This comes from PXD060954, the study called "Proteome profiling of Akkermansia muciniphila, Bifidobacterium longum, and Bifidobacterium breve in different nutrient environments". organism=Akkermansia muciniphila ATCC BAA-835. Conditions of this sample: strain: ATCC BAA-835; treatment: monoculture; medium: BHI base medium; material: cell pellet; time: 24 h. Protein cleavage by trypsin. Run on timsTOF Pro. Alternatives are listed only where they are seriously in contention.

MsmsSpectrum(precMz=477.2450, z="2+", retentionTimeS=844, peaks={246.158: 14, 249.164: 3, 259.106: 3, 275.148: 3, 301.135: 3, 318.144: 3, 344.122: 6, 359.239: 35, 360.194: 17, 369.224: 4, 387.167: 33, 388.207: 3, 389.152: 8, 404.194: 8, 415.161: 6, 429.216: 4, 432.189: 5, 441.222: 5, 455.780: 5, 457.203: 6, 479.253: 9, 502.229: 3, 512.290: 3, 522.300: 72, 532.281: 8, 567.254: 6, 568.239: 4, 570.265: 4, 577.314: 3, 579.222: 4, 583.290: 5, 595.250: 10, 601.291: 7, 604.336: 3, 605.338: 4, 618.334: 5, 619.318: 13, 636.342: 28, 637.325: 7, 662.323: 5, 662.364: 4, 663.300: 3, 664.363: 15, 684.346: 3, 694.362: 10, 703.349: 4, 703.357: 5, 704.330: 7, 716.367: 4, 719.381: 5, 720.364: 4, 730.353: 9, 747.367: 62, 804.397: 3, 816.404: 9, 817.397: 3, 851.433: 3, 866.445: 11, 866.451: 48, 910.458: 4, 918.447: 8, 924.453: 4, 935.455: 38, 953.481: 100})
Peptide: SFT[Dehydrated]NYIAR (60%); or S[Dehydrated]FTNYIAR (25%); or another sequence or form (15%)
Positional isomers that this scan does not fully resolve.
Protein's organism: Akkermansia muciniphila; Neutral mass: 952.475 Da
Fragment ions (first sequence): 246.158 (y2+), 359.239 (y3+), 522.300 (y4+), 636.342 (y5+), 719.381 (y6+), 360.194 (y6++), 866.451 (y7+), 318.144 (b3+), 432.189 (b4+), 595.250 (b5+), 619.318 (y5-NH3+), 415.161 (b4-NH3+), 404.194 (a4+), 567.254 (a5+), 953.481 (parent+)